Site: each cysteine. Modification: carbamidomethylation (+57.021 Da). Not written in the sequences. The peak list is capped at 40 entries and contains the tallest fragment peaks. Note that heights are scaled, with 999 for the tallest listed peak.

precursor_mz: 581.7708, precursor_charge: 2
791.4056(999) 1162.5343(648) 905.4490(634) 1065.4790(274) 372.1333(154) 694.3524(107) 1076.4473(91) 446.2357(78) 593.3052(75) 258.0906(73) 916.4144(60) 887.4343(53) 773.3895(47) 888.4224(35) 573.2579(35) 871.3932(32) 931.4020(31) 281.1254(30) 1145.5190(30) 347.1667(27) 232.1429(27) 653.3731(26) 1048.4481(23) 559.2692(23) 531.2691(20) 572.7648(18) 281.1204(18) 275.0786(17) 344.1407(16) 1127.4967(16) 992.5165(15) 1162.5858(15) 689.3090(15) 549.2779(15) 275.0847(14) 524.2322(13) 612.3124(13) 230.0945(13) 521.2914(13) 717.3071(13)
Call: PCNPTFVDGR, 99%
Modified residues: only the fixed ones | Share of listed intensity explained: 89% | Backbone bonds with an ion: 8 of 9 | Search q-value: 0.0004 | Specificity: one end was not made by the enzyme
Marked peaks: {"a2": 230.09, "y2": 232.14, "b2": 258.09, "int CN": 275.08, "a3": 344.14, "y3": 347.17, "b3": 372.13, "y4": 446.24, "precursor-18^2+": 572.76, "precursor-17^2+": 573.26, "y5": 593.31, "a6": 689.31, "y6": 694.35, "b6": 717.31, "y7-18": 773.39, "y7": 791.41, "y8-18": 887.43, "y8-17": 888.42, "y8": 905.45, "b8": 931.40, "y9-17": 1048.45, "y9": 1065.48, "precursor": 1162.53}

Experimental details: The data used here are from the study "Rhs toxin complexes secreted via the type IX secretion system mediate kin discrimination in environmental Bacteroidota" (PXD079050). The sample originates from Chryseobacterium nematophagum. Recorded for this sample: material: culture supernatant (secreted proteins); genotype: wild type; time: overnight culture; extract: TCA precipitation. Protease used: trypsin. The mass spectrometer used for acquisition was timsTOF HT.